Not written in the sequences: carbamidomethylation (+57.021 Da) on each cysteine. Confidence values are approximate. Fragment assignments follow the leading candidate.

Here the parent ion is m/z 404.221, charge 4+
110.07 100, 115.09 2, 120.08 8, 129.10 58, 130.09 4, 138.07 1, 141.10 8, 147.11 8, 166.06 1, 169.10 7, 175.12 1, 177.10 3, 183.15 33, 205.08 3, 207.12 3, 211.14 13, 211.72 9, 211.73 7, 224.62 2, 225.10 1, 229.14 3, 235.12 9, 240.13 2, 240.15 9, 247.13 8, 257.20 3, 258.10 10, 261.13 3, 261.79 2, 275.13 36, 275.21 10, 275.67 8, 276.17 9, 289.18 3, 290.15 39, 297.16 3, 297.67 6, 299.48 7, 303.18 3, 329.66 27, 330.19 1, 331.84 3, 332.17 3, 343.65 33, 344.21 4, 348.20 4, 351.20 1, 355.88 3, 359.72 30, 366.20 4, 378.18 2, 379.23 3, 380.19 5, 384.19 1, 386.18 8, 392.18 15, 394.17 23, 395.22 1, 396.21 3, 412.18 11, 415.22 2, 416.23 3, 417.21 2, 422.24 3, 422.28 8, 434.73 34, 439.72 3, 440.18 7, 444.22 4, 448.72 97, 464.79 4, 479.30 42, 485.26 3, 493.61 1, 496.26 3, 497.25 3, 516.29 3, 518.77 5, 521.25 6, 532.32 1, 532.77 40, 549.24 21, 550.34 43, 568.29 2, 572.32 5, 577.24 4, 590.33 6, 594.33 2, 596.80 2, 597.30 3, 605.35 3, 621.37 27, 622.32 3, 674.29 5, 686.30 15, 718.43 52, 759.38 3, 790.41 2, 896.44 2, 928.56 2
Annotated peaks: {"147.11": "y1", "275.21": "y2", "422.28": "y3", "479.30": "y4", "240.15": "y4^2+", "550.34": "y5", "275.67": "y5^2+", "621.37": "y6", "718.43": "y7", "359.72": "y7^2+", "928.56": "y9", "464.79": "y9^2+", "355.88": "y10^3+", "275.13": "b2", "138.07": "b2^2+", "412.18": "b3", "549.24": "b4", "686.30": "b5", "343.65": "b5^2+", "392.18": "b6^2+", "261.79": "b6^3+", "896.44": "b7", "448.72": "b7^2+", "299.48": "b7^3+", "497.25": "b8^2+", "331.84": "b8^3+", "532.77": "b9^2+", "568.29": "b10^2+", "596.80": "b11^2+", "129.10": "y1-H2O", "130.09": "y1-NH3", "257.20": "y2-H2O", "351.20": "y7-NH3^2+", "394.17": "b3-H2O", "439.72": "b7-H2O^2+", "247.13": "a2", "384.19": "a3", "521.25": "a4", "141.10": "internal PA-CO", "169.10": "internal PA", "183.15": "internal PL-CO", "207.12": "internal HP-CO", "211.14": "internal PL", "235.12": "internal HP", "240.13": "internal PAA", "276.17": "internal FK", "297.16": "internal PAAG", "348.20": "internal HPL", "379.23": "internal PLPA", "444.22": "internal PAAGF", "485.26": "internal HHPL", "572.32": "internal PAAGFK", "110.07": "Imm-H", "120.08": "Imm-F", "332.17": "b8^3+ isotope", "597.30": "b11^2+ isotope"}
Candidate peptides:
* HHHHHPLPAAGFKK (prob. 0.99)
Modified residues: none | Molecular formula: C75H108N26O15 | Theoretical neutral mass: 1612.8487 Da | Matched intensity: 78% | Protein's organism: Homo sapiens | Neutral mass: 1612.855 Da

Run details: organism=Homo sapiens. U2OS cells expressing lysine-deficient SUMO (K0-SUMO); SUMO-conjugated proteins purified, digested with Lys-C, SUMO-modified peptides enriched, measured unfractionated and in fractions F0-F6 on a Q Exactive HF. Conditions of this sample: strain: U2OS; material: cells; extract: SUMO-modified peptides enriched; method: Q Exactive HF, fractionated; fraction: fraction 6. The technique used to fragment the peptides was HCD.